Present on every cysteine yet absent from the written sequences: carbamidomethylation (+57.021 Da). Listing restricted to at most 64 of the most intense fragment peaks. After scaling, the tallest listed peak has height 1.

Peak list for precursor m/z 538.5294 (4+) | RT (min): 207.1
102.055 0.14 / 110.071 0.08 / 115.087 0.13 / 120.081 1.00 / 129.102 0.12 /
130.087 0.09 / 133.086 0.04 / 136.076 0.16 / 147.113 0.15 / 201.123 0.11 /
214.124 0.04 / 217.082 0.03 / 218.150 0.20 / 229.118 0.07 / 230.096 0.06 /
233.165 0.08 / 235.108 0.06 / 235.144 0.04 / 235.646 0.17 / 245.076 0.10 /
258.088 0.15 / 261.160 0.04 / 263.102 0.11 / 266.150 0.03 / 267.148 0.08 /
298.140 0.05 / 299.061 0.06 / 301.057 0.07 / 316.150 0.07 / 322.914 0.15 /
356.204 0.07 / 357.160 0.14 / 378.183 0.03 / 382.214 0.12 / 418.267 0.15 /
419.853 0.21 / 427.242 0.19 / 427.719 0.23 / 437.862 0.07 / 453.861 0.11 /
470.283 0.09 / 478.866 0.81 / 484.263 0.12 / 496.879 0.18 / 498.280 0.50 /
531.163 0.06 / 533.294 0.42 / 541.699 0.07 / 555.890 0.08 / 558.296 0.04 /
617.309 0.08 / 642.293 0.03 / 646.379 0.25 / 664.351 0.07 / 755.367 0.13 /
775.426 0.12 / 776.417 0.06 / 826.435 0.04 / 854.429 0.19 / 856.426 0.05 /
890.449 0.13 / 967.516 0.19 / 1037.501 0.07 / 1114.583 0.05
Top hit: ARQAAPCVLFFDELDSIAK
ID confidence: firm, 99%
Elemental formula: C96H151N25O29S; Theoretical neutral mass: 2150.0830 Da; Matched intensity: 66%; Backbone bonds with an ion: 14 of 18; Protein match: Transitional endoplasmic reticulum ATPase (VCP, P55072); Position in protein: 566-584; Protein's organism: Homo sapiens
Fragment ions: 102.055 [immonium E] | 120.081 [immonium F] | 129.102 [y1-18] | 130.087 [y1-17] | 147.113 [y1] | 201.123 [y2-17] | 214.124 [b4(2+)] | 217.082 [internal DE-28] | 218.150 [y2] | 229.118 [internal LD] | 230.096 [internal PC-28] | 233.165 [internal LF-28] | 235.108 [internal FD-28] | 245.076 [internal DE] | 258.088 [internal PC] | 261.160 [internal LF] | 263.102 [internal FD] | 267.148 [y5(2+)] | 298.140 [internal LDS-18] | 316.150 [internal LDS] | 356.204 [b3] | 357.160 [internal PCV] | 378.183 [b7(2+)] | 418.267 [y4] | 427.242 [b4] | 427.719 [b8(2+)] | 470.283 [a5] | 484.263 [b9(2+)] | 498.280 [b5] | 533.294 [y5] | 617.309 [internal PCVLF] | 646.379 [y6] | 755.367 [b7] | 775.426 [y7] | 826.435 [a8] | 854.429 [b8] | 890.449 [y8] | 967.516 [b9] | 1114.583 [b10]

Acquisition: The specimen is from Homo sapiens. Recorded for this sample: material: colorectal tissue, microdissected cells (FFPE); clinical group: adenoma. The protease here was trypsin. Spectra were acquired by HCD fragmentation.